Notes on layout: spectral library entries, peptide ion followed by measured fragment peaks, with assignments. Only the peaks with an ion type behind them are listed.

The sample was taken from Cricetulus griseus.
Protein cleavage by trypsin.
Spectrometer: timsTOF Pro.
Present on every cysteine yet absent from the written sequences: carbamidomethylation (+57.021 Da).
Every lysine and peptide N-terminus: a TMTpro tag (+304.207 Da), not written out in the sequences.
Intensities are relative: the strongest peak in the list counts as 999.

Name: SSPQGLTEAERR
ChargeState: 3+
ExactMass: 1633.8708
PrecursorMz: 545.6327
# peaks
(175.117 674) <y1>
(364.248 83) <a1>
(392.247 318) <b1>
(429.229 52) <y7-NH3++>
(443.234 76) <y3-NH3>
(451.283 233) <a2>
(461.264 277) <b2-H2O>
(479.278 999) <b2>
(514.275 276) <y4-NH3>
(531.302 115) <y4>
(643.310 294) <y5-NH3>
(704.399 145) <b4>
(744.360 468) <y6-NH3>
(761.406 248) <b5>
(857.441 96) <y7-NH3>
(914.469 606) <y8-NH3>
(931.489 223) <y8>
(1042.530 210) <y9-NH3>
(1059.554 114) <y9>
(1087.540 78) <b8-NH3>
(1139.574 259) <y10-NH3>
(1156.603 285) <y10>
(1243.616 131) <y11>
(1460.747 79) <b11>
Probability: 99%